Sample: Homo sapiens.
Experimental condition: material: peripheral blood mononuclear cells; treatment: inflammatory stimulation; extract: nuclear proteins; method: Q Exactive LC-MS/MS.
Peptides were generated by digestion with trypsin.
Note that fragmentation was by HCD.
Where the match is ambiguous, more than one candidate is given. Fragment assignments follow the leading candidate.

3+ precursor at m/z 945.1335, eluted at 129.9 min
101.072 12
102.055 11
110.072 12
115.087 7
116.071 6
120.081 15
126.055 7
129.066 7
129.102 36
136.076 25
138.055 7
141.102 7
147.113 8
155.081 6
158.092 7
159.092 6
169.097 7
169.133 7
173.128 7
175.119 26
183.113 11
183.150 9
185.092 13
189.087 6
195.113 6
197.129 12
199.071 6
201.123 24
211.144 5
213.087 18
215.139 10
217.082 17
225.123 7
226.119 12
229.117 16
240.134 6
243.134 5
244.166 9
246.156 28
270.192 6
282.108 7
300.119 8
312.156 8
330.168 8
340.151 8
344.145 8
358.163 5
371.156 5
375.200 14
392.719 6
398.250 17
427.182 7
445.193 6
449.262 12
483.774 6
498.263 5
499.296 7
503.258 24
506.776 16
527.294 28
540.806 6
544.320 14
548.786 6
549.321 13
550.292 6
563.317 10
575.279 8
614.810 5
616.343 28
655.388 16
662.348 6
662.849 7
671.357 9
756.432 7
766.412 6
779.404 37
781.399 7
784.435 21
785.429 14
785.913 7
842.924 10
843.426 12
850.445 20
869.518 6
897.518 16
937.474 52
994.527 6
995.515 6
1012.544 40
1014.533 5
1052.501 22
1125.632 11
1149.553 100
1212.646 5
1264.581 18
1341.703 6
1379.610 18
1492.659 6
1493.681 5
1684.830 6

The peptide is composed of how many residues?
Number of residues: 24.

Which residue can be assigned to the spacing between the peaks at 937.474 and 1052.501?
Here the gap is 115.027, a match for aspartate (D) with its residue mass of 115.027.

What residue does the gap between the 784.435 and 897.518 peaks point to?
The gap amounts to 113.083; the matching residue is leucine or isoleucine (L/I) at residue mass 113.084.

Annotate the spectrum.
101.07 is immonium Q, 102.06 is immonium E, 136.08 is immonium Y, 158.09 is y(1)-NH3, 173.13 is LS-CO internal, 175.12 is y(1), 183.11 is LS-H2O internal, 185.09 is DP-CO internal, 189.09 is SE-CO internal, 199.07 is SE-H2O internal, 201.12 is LS internal, 213.09 is DP internal, 215.14 is EL-CO internal, 217.08 is SE internal, 225.12 is EL-H2O internal, 229.12 is LD internal, 243.13 is EL internal, 246.16 is y(2), 270.19 is b(2), 282.11 is PDS-H2O internal, 300.12 is PDS internal, 312.16 is LSE-H2O internal, 330.17 is LSE internal, 340.15 is ELD-H2O internal, 344.15 is LDD internal, 358.16 is ELD internal, 371.16 is PDSA internal, 375.20 is y(3), 392.72 is b(6) 2+, 398.25 is b(3), 445.19 is DLSE internal, 449.26 is b(7) 2+, 498.26 is b(8)-NH3 2+, 499.30 is a(4), 503.26 is y(4), 506.78 is b(8) 2+, 527.29 is b(4), 563.32 is b(9) 2+, 575.28 is y(10) 2+, 616.34 is y(5), 655.39 is b(5), 662.35 is b(11)-H2O 2+, 662.85 is b(11)-H2O 2+ 13C, 671.36 is b(11) 2+, 756.43 is a(6), 779.40 is y(6), 784.44 is b(6), 842.92 is b(14) 2+, 843.43 is b(14) 2+ 13C, 850.45 is y(7), 869.52 is a(7), 897.52 is b(7), 937.47 is y(8), 994.53 is b(8)-H2O, 995.52 is b(8)-NH3, 1012.54 is b(8), 1052.50 is y(9), 1125.63 is b(9), 1149.55 is y(10), 1264.58 is y(11), 1341.70 is b(11), 1379.61 is y(12), 1684.83 is b(14)

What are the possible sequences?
{"RLQEKELDLSELDDPDSAYLQEAR": "99%"}

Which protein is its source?
Death domain-associated protein 6 (DAXX, Q9UER7), residues 204 to 227.

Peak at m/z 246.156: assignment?
The ion at m/z 246.156 is y(2), corresponding to the last 2 residues (AR), charge 1+.